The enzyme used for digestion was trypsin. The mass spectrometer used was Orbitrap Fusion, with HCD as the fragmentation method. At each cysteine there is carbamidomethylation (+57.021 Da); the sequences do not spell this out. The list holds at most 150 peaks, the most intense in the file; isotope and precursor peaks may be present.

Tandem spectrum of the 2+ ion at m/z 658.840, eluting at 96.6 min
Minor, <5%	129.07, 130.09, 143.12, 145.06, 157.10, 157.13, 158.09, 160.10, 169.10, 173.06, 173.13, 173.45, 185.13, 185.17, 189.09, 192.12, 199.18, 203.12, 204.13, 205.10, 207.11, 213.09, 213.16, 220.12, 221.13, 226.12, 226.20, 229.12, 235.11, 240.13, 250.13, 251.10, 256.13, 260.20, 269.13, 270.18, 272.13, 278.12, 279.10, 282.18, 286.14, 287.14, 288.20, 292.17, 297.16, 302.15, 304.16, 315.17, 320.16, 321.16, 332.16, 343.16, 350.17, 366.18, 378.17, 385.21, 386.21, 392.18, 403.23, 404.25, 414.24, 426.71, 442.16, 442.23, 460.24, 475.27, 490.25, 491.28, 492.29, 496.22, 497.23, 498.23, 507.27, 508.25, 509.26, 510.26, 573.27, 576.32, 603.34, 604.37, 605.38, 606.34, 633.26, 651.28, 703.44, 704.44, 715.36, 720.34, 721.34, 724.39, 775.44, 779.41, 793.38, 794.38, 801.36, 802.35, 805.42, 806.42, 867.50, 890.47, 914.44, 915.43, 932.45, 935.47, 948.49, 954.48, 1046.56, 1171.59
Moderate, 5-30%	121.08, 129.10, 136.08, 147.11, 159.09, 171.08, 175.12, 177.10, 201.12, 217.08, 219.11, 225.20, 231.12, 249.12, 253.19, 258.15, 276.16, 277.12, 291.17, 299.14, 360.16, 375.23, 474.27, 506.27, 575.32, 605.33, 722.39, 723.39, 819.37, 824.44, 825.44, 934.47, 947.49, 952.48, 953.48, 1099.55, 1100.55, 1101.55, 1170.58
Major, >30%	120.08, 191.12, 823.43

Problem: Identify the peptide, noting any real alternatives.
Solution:
1. TDFSYVLSISGK | almost certain

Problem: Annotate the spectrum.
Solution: immonium F = 120.08 | immonium F isotope = 121.08 | y1-H2O = 129.10 | y1-NH3 = 130.09 | immonium Y = 136.08 | y1 = 147.11 | a2 = 189.09 | y2 = 204.13 | b2 = 217.08 | internal-ISG-H2O = 240.13 | internal-ISG = 258.15 | y3 = 291.17 | y3 isotope = 292.17 | internal-SYV-H2O = 332.16 | internal-SYV = 350.17 | y4 = 404.25 | y5 = 491.28 | y5 isotope = 492.29 | y6 = 604.37 | y6 isotope = 605.38 | y7 = 703.44 | b11 = 1170.58 | b11 isotope = 1171.59

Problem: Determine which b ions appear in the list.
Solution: b2 and b11.

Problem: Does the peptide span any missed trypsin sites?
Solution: No.

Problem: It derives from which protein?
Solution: Pyridoxamine 5'-phosphate oxidase family protein (pdxH3, D5RBV9), residues 66 to 77.